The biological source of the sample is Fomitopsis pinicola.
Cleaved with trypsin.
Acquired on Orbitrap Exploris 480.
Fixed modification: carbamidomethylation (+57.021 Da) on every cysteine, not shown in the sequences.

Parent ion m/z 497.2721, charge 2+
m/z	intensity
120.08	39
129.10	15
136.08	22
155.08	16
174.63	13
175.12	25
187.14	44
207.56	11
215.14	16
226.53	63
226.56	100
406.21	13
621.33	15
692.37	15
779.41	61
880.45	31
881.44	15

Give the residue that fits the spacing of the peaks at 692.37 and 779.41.
The gap comes to 87.04. The residue that fits is serine (S), residue mass 87.03.

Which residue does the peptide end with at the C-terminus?
It is arginine (R).

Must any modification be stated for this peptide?
Nope.

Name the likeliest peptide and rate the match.
LTSALDAFR
Probability: 99%
Not ruled out: n/a

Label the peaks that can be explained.
779.41: y(7), 187.14: a(2), 120.08: Imm-F, 880.45: y(8), 175.12: y(1), 215.14: b(2), 621.33: y(5), 692.37: y(6)

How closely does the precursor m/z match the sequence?
Since the calculated m/z is 497.2718, the error works out to +0.6 ppm.

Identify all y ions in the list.
y1, y5, y6, y7 and y8.

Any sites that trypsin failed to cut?
Zero missed sites.

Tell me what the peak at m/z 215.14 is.
m/z 215.14, ion b(2), the first 2 residues (LT), charge 1+.